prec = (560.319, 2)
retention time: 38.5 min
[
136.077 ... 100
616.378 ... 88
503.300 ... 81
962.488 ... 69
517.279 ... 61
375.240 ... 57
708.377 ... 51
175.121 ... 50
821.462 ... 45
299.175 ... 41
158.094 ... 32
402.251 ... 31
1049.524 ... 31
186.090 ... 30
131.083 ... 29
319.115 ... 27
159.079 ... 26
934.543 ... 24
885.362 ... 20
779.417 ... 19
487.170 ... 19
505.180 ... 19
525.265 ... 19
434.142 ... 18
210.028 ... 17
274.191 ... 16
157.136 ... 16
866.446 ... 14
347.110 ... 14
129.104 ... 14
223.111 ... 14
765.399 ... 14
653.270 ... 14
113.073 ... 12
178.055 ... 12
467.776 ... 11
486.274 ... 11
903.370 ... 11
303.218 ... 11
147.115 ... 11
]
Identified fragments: 175.121 -> y1 +R, 303.218 -> y2 +K, 708.377 -> y5 +FEE, 821.462 -> y6 +I, 934.543 -> y7 +L, 467.776 -> y7^2+, 503.300 -> y8^2+ +A, 186.090 -> b2 +NA, 299.175 -> b3 +L, 158.094 -> a2
Peptide call: NALIFEEKR
Confidence: firm, 99%
Share of listed intensity explained: 32%
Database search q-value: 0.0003
Precursor neutral mass: 1118.623 Da
Order not shown by the fragments: F5-E7
Probably mixed in: NTHGADGYSYVDLNR (3+, m/z 561.27): 402.251 -> y3, 517.279 -> y4, 653.270 -> b7, 779.417 -> y6, 866.446 -> y7, 903.370 -> b9

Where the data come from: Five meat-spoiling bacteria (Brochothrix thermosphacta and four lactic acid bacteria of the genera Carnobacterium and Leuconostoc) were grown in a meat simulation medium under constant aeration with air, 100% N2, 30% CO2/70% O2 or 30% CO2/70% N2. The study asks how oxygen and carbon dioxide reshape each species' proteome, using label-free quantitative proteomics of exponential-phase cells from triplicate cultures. The sample: material: bacterial cells; medium: meat simulation medium; time: exponential growth phase. The digestion used trypsin. MS2 spectra: HCD, acquired on Q Exactive HF-X.